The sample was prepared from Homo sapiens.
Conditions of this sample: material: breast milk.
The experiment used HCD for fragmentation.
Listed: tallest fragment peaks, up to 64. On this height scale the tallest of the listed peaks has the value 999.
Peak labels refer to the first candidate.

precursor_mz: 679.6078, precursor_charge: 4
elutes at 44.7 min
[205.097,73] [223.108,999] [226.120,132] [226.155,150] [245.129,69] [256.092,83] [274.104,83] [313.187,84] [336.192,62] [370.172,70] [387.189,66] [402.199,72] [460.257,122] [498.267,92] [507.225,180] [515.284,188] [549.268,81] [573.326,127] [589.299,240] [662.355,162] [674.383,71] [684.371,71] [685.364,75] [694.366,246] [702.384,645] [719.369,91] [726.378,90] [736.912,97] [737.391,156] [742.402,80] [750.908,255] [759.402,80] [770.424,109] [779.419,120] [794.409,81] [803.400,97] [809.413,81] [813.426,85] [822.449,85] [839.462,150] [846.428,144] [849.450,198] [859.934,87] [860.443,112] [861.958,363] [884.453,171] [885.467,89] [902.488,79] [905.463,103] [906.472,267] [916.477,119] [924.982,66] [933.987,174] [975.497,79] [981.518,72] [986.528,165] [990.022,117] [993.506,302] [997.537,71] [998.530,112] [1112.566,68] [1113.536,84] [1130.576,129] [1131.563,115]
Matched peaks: 223.108 is y2 +GF, 336.192 is y3 +I, 737.391 is y7, 884.453 is y8 +F, 997.537 is y9 +L, 813.426 is y15²⁺, 861.958 is y16²⁺ +P, 905.463 is y17²⁺ +S, 933.987 is y18²⁺ +G, 313.187 is b3 +SPK, 460.257 is b4 +F, 589.299 is b5 +Q(deam), 702.384 is b6 +L, 849.450 is b7 +F, 906.472 is b8 +G, 993.506 is b9 +S, 803.400 is b15²⁺, 859.934 is b16²⁺ +L, 916.477 is b17²⁺ +L, 990.022 is b18²⁺ +F, 205.097 is y2-H2O, 719.369 is y7-H2O, 924.982 is y18-H2O²⁺, 684.371 is b6-H2O, 685.364 is b6-NH3, 975.497 is b9-H2O, 981.518 is b18-NH3²⁺, 226.155 is internal PK, 256.092 is internal DSA-H2O, 274.104 is internal DSA, 370.172 is internal PSGQ, 387.189 is internal DSAI, 402.199 is internal KDSA, 498.267 is internal PSGQK
Best candidate: SPKFQ(deam)LFGSPSGQKDLLFKDSAIGF
How sure: almost certain, 99%
PTMs: deamidation on Q5; Calculated monoisotopic mass: 2714.3956 Da; Precursor error: +2.4 ppm; Protein's organism: Homo sapiens; Observed mass: 2714.402 Da; Residues whose order the peaks leave open: S1-K3, S11-D15, K19-A22, G24-F25